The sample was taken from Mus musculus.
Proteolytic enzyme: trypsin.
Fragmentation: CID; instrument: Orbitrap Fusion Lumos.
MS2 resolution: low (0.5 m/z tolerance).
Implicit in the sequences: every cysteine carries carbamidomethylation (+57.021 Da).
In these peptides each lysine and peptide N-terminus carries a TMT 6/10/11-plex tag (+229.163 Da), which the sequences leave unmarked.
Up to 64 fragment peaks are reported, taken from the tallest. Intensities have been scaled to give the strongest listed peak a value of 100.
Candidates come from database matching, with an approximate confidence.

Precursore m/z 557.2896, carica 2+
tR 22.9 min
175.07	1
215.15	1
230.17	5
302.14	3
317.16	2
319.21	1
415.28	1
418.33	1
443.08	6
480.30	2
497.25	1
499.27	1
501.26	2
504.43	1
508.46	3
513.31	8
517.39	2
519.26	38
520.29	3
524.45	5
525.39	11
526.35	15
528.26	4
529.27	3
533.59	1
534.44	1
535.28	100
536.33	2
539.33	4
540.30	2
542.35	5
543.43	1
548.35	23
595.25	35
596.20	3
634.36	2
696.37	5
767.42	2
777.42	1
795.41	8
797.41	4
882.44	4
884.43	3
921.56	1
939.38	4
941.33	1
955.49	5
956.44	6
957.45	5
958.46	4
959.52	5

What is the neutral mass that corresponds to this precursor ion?
Take the m/z, subtract 1.00728, multiply what remains by 2, and you get 1112.565 Da.

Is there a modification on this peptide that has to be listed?
Nope.

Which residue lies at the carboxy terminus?
Arginine, written R.

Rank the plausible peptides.
SYDTVSGR
Posterior probability: 99%

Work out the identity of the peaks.
175.07,y1
302.14,y3-NH3
317.16,b1
319.21,y3
519.26,y5
520.29,y5 isotope
548.35,prec-H2O²⁺
595.25,b3
596.20,b3 isotope
696.37,b4
795.41,b5
797.41,y7
882.44,b6
939.38,b7